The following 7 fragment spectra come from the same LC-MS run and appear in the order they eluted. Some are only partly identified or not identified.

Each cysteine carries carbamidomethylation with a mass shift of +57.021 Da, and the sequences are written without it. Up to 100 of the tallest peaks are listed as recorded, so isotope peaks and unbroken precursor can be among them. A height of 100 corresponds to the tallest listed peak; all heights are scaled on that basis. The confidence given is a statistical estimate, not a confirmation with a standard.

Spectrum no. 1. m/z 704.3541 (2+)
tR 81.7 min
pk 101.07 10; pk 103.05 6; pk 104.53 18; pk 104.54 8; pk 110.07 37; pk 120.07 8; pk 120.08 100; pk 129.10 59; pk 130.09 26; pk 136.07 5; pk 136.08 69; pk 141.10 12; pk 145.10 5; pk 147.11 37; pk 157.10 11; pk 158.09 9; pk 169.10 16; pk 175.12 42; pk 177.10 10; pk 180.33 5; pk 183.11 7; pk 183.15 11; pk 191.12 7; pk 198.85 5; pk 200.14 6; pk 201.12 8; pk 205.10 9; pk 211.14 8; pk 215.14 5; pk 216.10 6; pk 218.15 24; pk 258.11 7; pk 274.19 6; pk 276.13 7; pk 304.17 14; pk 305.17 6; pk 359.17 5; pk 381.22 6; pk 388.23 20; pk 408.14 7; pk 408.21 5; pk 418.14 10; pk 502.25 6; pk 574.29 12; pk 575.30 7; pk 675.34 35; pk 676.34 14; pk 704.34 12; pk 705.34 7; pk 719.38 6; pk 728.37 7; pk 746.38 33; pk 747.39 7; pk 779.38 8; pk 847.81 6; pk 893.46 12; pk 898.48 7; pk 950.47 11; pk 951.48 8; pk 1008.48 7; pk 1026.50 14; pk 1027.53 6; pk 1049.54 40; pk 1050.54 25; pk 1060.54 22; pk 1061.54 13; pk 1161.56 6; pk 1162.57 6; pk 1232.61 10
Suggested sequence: [Acetyl]-TRIDFAFGAPDR
Match confidence: low, 45%
Could also be: RTNLYAYGSYAK with an M+1 precursor, very low, 25%
Observed mass: 1406.694 Da
Ion assignments, taking the likeliest candidate:
175.12 → y1
675.34 → b5
746.38 → b6
893.46 → b7
950.47 → b8
158.09 → y1-NH3
728.37 → b6-H2O
502.25 → b9-H2O^2
276.13 → internal-AFG
120.08 → immonium F
676.34 → b5 13C
747.39 → b6 13C
951.48 → b8 13C

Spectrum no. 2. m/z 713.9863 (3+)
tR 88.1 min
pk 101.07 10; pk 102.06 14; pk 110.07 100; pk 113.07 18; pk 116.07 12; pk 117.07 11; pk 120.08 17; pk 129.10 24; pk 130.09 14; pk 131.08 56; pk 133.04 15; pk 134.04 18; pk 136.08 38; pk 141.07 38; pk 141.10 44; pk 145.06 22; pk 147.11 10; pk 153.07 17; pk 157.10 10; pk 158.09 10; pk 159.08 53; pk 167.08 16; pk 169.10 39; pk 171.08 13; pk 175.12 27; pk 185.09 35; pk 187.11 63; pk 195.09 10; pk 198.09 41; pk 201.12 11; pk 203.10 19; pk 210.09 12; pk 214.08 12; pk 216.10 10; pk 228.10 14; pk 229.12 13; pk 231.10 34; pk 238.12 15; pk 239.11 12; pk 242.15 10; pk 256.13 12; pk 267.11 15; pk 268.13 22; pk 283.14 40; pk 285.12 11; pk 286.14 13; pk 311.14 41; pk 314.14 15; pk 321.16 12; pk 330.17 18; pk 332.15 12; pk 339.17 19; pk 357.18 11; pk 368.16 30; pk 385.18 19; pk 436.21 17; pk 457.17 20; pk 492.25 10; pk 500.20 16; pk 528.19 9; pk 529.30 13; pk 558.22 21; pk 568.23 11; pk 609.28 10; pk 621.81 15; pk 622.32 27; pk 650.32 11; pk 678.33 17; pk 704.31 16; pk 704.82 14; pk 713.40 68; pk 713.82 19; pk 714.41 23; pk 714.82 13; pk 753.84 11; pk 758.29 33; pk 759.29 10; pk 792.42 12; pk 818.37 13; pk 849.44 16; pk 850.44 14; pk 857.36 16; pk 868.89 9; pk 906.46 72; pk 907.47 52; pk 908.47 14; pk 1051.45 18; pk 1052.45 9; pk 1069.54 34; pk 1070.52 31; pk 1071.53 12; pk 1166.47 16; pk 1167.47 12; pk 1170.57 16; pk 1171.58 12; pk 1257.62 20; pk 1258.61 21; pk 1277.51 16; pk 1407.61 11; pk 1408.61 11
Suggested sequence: unknown
Observed mass: 2138.937 Da

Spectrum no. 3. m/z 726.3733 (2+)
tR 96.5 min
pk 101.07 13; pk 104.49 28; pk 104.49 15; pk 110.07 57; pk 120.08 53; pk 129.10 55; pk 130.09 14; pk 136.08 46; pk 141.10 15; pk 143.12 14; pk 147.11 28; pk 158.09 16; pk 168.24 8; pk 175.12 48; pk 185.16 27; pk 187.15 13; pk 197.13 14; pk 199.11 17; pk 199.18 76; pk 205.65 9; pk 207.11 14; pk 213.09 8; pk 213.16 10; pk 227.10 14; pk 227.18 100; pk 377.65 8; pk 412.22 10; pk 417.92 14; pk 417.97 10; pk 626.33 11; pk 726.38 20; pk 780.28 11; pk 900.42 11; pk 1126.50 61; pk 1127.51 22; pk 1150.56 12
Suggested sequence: LLVPEDEGHDSIK
Match confidence: medium, 75%
Observed mass: 1450.732 Da
Ion assignments:
147.11 → y1
900.42 → y8
1126.50 → y10
227.18 → b2
129.10 → y1-H2O
130.09 → y1-NH3
199.18 → a2
726.38 → precursor^2
185.16 → internal-LV-CO
197.13 → internal-VP
199.11 → internal-PE-CO
213.16 → internal-LV
227.10 → internal-PE
110.07 → immonium H
1127.51 → y10 13C

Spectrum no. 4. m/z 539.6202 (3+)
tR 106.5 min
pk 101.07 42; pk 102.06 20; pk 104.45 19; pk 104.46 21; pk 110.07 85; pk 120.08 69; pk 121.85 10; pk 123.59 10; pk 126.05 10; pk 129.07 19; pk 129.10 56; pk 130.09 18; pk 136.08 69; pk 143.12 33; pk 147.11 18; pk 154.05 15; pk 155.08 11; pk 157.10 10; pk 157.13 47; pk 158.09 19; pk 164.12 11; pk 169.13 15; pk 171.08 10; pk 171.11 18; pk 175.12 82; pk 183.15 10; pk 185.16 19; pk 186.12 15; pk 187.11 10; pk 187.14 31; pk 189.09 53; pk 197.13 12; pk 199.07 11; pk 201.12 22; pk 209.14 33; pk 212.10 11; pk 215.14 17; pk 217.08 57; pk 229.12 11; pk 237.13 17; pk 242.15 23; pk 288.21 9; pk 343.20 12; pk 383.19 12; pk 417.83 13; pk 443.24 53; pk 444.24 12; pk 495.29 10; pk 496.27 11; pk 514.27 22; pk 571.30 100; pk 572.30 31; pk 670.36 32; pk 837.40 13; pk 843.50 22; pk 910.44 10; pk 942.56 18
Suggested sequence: unidentified
Observed mass: 1615.839 Da

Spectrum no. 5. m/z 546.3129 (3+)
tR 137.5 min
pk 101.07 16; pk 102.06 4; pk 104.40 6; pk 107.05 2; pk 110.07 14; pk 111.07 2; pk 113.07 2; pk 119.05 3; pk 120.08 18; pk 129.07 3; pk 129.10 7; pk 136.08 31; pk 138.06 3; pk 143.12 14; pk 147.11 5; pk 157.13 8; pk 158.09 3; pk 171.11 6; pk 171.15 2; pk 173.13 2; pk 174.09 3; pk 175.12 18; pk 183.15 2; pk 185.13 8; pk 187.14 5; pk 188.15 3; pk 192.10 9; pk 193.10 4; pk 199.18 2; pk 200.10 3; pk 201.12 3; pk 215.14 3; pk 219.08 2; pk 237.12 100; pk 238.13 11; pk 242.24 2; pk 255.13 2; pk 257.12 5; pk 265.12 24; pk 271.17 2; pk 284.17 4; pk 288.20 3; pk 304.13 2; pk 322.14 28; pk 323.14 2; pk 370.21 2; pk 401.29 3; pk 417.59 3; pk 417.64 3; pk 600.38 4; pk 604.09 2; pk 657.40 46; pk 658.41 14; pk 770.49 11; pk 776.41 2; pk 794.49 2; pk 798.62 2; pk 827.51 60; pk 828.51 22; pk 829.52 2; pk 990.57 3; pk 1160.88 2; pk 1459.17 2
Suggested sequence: not identified
Observed mass: 1635.917 Da

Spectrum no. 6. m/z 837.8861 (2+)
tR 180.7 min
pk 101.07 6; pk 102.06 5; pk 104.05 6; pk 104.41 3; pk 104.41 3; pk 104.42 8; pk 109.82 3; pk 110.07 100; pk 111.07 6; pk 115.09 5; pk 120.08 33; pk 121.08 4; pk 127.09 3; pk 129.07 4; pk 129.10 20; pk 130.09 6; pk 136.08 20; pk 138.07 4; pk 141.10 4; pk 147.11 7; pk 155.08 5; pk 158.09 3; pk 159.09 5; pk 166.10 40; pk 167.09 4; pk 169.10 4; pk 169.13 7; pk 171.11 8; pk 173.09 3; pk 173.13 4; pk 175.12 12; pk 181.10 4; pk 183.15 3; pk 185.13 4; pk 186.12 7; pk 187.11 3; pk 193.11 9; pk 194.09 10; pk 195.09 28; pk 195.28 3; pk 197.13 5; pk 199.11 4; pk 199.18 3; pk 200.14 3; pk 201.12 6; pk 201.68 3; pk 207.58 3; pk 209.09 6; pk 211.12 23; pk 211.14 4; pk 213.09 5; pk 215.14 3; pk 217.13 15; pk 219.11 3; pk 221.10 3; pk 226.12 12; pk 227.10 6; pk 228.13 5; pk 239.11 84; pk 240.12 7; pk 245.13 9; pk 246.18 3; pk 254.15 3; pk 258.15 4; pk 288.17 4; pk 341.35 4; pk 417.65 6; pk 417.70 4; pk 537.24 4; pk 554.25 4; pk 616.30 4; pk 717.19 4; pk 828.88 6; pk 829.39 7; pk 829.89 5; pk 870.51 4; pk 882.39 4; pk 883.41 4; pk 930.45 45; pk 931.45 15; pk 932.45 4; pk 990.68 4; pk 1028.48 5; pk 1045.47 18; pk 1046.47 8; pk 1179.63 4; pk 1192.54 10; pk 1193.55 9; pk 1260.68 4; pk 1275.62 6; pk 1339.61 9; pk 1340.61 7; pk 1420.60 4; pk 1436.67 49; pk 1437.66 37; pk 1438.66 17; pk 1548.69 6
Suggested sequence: unidentified
Observed mass: 1673.758 Da

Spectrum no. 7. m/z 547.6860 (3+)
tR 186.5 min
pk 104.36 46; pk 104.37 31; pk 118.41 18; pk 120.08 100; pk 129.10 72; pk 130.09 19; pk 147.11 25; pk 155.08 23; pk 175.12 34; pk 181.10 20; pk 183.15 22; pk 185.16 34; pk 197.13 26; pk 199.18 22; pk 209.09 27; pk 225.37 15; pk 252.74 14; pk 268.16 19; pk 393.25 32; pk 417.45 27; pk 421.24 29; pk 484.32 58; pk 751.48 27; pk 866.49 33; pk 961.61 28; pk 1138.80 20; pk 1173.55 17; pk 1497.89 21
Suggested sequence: EPIVLKPLPGLPVIR
Match confidence: fairly high, 90%
Monoisotopic mass: 1640.0389 Da; Taxon: Bordetella bronchiseptica; Observed mass: 1640.036 Da; Order not shown by the fragments: E1-K6, P7-L8, P9-L11, P12-I14
Ion assignments:
175.12 → y1
484.32 → y4
751.48 → y7
961.61 → y9
209.09 → b2-H2O
421.24 → b4-H2O
268.16 → internal-LPG

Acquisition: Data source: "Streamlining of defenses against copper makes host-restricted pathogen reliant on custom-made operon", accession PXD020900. The material is from Bordetella bronchiseptica. Experimental condition: material: cells; medium: Stainer-Scholte medium. Proteins were proteolysed with trypsin. Spectra were acquired on Q Exactive.